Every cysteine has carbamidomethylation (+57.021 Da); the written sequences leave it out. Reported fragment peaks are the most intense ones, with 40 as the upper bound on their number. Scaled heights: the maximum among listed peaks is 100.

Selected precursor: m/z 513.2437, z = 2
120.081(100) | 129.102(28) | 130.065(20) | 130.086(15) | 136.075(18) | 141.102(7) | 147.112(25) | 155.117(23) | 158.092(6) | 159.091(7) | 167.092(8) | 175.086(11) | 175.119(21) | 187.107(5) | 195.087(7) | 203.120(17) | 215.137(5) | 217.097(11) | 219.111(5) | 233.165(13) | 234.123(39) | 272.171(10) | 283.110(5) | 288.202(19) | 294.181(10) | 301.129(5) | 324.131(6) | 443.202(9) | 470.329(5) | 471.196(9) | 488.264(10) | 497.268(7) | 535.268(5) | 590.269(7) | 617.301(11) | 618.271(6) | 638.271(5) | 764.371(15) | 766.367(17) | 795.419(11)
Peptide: NFFEGHFK
Confidence: firm, 99%
Elemental formula: C50H64N12O12; Backbone bonds with an ion: 5 of 7; Protein: Gem (Nuclear organelle) associated protein 4 (Gemin4, Q6P6L6); Location: 776-783; Observed mass: 1024.473 Da
Marked peaks: 120.081 -> immonium F | 234.123 -> a2 | 129.102 -> y1-H2O | 147.112 -> y1 | 130.086 -> y1-NH3 | 764.371 -> y6 | 617.301 -> y5 | 488.264 -> y4 | 294.181 -> y2 | 471.196 -> int FEGH | 324.131 -> int EGH

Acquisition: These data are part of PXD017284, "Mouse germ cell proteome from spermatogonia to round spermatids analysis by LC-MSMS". Taxon: Mus musculus. Experimental condition: material: male germ cells; fraction: fraction 3. Digestion enzyme: trypsin. Instrument: Q Exactive HF, HCD.